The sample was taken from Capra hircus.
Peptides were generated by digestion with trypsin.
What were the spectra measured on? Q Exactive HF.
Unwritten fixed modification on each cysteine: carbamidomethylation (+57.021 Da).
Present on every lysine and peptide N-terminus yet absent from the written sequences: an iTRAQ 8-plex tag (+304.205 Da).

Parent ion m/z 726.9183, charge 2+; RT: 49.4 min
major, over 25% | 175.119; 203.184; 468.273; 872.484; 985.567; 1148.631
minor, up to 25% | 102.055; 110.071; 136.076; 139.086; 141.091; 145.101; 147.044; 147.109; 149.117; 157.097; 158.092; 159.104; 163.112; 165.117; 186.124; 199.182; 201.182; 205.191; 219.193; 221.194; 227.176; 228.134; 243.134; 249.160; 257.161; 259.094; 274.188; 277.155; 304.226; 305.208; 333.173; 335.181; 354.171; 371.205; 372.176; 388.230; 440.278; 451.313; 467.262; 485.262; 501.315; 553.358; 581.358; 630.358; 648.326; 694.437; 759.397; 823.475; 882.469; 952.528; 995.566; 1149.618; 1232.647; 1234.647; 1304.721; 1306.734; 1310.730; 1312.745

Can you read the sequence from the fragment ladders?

The 2+ precursor ion, m/z 726.9183, has neutral mass 1451.822 Da.

y series, C-terminal end first, starting from the mass of water plus a proton (19.018):
y1 175.119: +156.101 = R
y2 274.188: +99.069 = V
y3 388.230: +114.042 = N
y4 501.315: +113.085 = L/I
y5 630.358: +129.043 = E
y6 759.397: +129.039 = E
y7 872.484: +113.087 = L/I
y8 985.567: +113.083 = L/I
Step from the final y ion to the whole peptide (MH+): 467.26 = Y with the terminal +304.21

b-ion series, N-terminus onward, starting at 1.007 (a proton):
b1 468.273: +467.266 = Y with the terminal +304.21
b2 581.358: +113.085 = L/I
b3 694.437: +113.079 = L/I
b5 952.528: +258.091 = maybe E + E

Assigned peptide YIIEELNVR, theoretical mass 1451.829 Da. The ladders do not distinguish L from I.

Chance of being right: 99%
Peak annotations: 468.273 b1 | 175.119 y1 | 985.567 y8 | 872.484 y7 | 501.315 y4 | 630.358 y5 | 581.358 b2 | 759.397 y6 | 136.076 imm. Y | 440.278 a1 | 371.205 y3-NH3 | 372.176 internal-IEE | 243.134 internal-IE | 952.528 b5 | 694.437 b3 | 102.055 imm. E | 158.092 y1-NH3 | 228.134 internal-LN | 259.094 internal-EE | 257.161 y2-NH3 | 274.188 y2 | 485.262 internal-IIEE | 553.358 a2 | 388.230 y3 | 199.182 internal-II-CO | 227.176 internal-II